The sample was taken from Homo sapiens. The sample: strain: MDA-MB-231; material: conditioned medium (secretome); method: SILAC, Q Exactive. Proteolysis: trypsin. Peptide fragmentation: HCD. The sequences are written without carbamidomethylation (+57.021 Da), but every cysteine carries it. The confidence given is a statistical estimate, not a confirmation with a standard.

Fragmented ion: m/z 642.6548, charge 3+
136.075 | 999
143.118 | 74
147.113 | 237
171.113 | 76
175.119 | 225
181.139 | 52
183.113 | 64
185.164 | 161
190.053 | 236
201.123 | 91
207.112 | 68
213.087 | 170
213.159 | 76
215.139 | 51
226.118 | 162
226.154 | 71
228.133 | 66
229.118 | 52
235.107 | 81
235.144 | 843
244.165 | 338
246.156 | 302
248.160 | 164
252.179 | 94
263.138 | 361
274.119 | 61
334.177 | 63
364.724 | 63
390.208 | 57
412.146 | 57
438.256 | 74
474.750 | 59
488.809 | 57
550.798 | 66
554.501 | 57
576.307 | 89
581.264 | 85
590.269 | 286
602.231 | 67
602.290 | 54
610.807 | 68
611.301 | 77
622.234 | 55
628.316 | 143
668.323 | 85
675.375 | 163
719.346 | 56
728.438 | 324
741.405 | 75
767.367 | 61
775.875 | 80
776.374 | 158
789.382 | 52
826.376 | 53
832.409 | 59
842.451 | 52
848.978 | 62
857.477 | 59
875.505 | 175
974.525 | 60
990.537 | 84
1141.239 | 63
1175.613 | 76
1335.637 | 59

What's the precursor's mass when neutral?
1924.943 Da, from (m/z − 1.00728) × 3.

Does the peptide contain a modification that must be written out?
Negative.

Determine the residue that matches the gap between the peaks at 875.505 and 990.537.
Observed difference: 115.032. Matching residue: aspartate (D). Residue mass: 115.027.

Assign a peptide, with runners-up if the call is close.
YVINTCGQDFPLKTNR - 99%

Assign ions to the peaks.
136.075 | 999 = Y immonium
143.118 | 74 = unknown
147.113 | 237 = unknown
171.113 | 76 = unknown
175.119 | 225 = y1+
181.139 | 52 = unknown
183.113 | 64 = unknown
185.164 | 161 = internal VI-CO
190.053 | 236 = unknown
201.123 | 91 = unknown
207.112 | 68 = unknown
213.087 | 170 = unknown
213.159 | 76 = internal VI
215.139 | 51 = unknown
226.118 | 162 = unknown
226.154 | 71 = unknown
228.133 | 66 = internal IN
229.118 | 52 = unknown
235.107 | 81 = unknown
235.144 | 843 = a2+
244.165 | 338 = unknown
246.156 | 302 = unknown
248.160 | 164 = unknown
252.179 | 94 = unknown
263.138 | 361 = b2+
274.119 | 61 = unknown
334.177 | 63 = unknown
364.724 | 63 = y6++
390.208 | 57 = y3+
412.146 | 57 = unknown
438.256 | 74 = y7++
474.750 | 59 = unknown
488.809 | 57 = unknown
550.798 | 66 = y9-H2O++
554.501 | 57 = unknown
576.307 | 89 = unknown
581.264 | 85 = unknown
590.269 | 286 = unknown
602.231 | 67 = unknown
602.290 | 54 = unknown
610.807 | 68 = unknown
611.301 | 77 = unknown
622.234 | 55 = unknown
628.316 | 143 = unknown
668.323 | 85 = y11++
675.375 | 163 = unknown
719.346 | 56 = unknown
728.438 | 324 = y6+
741.405 | 75 = unknown
767.367 | 61 = y13-NH3++
775.875 | 80 = y13++
776.374 | 158 = unknown
789.382 | 52 = unknown
826.376 | 53 = unknown
832.409 | 59 = y14++
842.451 | 52 = unknown
848.978 | 62 = unknown
857.477 | 59 = unknown
875.505 | 175 = y7+
974.525 | 60 = unknown
990.537 | 84 = y8+
1141.239 | 63 = unknown
1175.613 | 76 = y10+
1335.637 | 59 = y11+

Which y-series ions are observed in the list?
y1, y3, y6, y7, y8, y10, y11, y13 and y14.

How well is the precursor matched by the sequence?
That is an error of -2.1 ppm, since the calculated m/z is 642.6561.

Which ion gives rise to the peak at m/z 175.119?
Ion: y1+. m/z: 175.119. Corresponds to the last residue (R), charge 1+.

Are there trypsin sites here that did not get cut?
1 in total, after K13.